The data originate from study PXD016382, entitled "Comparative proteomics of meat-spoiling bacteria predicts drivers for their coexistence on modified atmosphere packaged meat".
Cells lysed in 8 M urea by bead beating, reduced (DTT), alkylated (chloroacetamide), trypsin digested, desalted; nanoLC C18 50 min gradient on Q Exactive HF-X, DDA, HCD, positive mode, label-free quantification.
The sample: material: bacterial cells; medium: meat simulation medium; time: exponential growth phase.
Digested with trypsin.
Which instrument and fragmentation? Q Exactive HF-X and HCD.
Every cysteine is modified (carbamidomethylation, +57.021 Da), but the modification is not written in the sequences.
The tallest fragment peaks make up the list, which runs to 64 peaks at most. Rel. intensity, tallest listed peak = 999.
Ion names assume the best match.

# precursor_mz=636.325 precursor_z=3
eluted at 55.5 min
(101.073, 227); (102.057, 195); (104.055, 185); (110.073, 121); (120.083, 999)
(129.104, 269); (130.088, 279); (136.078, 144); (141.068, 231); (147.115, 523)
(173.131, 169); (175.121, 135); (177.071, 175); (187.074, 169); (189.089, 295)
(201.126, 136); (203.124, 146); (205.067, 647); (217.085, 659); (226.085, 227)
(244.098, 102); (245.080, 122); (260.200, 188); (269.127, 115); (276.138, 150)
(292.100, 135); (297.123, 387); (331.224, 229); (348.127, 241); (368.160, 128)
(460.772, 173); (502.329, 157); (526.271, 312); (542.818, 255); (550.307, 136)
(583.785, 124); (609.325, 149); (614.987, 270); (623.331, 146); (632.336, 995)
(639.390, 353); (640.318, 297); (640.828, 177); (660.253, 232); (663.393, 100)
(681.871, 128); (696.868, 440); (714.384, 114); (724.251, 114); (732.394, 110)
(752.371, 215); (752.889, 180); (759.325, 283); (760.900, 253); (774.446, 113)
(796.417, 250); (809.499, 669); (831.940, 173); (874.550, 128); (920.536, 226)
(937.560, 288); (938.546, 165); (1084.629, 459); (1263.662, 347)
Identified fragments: y1 +K 147.115, y2 +I 260.200, y4 +EL 502.329, y5 +H 639.390, y7 +GI 809.499, y8 +Q 937.560, y9 +F 1084.629, y9 2+ 542.818, y12 2+ +DQ[+0.9840]V 714.384, b2 +M[+15.9949]G 205.067, b3 +S 292.100, b7 724.251, y1-H2O 129.104, y1-NH3 130.088, y8-NH3 920.536, y8-NH3 2+ 460.772, b2-CH4SO 141.068, b7-CH4SO 660.253, b14-NH3 2+ 759.325, a2 177.071, prec-CH4SO 3+ 614.987, imm(Q) 101.073, imm(E) 102.057, imm(M) 104.055, imm(H) 110.073, imm(F) 120.083
Sequence: M[+15.9949]GSSTDQ[+0.9840]VFQGIHELIK (0.80); else M[+15.9949]GSSTDQVFQGIHELIK as its M+1 isotope (0.15)
A deamidated peptide is hard to tell from a heavier isotope of the unmodified one.
Species: Carnobacterium maltaromaticum